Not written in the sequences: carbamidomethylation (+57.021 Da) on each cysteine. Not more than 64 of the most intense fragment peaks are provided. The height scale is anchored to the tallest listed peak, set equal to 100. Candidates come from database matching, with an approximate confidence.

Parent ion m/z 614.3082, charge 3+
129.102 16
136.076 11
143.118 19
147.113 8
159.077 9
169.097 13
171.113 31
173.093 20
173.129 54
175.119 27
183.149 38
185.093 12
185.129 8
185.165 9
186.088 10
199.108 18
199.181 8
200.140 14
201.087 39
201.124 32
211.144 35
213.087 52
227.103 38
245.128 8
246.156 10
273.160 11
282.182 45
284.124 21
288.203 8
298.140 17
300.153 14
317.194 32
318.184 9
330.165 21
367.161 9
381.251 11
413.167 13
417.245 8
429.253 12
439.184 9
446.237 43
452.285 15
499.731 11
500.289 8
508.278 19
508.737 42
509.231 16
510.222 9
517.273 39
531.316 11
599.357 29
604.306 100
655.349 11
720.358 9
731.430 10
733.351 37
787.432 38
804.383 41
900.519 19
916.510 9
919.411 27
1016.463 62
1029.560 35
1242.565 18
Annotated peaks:
y(1) +R: 175.119
y(2) +A: 246.156
y(3) +A: 317.194
y(4) +E: 446.237
y(5) +A: 517.273
y(6) +S: 604.306
y(7) +E: 733.351
y(8) +A: 804.383
y(9) +D: 919.411
y(10) +P: 1016.463
y(10) 2+: 508.737
y(12) +PE: 1242.565
b(2) +VA: 171.113
b(3) +F: 318.184
b(6) +PIA: 599.357
y(10)-H2O 2+: 499.731
a(2): 143.118
internal SA: 159.077
internal AP: 169.097
internal AE-CO: 173.093
internal PI-CO: 183.149
internal PD-CO: 185.093
internal IA: 185.129
internal PE-CO: 199.108
internal AE: 201.087
internal PI: 211.144
internal PD: 213.087
internal PE: 227.103
internal FP: 245.128
internal PIA: 282.182
internal PDA: 284.124
internal APE: 298.140
internal EPDA: 413.167
internal AFPI: 429.253
internal PEPD: 439.184
internal PIAPE: 508.278
internal PEPDA: 510.222
Putative peptide: VAFPIAPEPDAESAEAAR
Certainty: 99%
Modifications: none; Protein's organism: Paracoccus denitrificans; Observed mass: 1839.903 Da; Residues whose order the peaks leave open: V1-A2, P4-A6, P7-E8

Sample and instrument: The sample material stems from Paracoccus denitrificans PD1222. Mid-exponential cells in minimal medium with succinate or glycolate; SDS lysis with heat and sonication, TCEP reduction, iodoacetamide alkylation, SP3 cleanup, trypsin digestion, C18 desalting; LC-MS/MS on Q Exactive. Conditions of this sample: strain: PD1222; material: cells; time: mid-exponential phase; extract: SDS lysate, tryptic peptides (SP3). Protein cleavage by trypsin. Recorded on Q Exactive.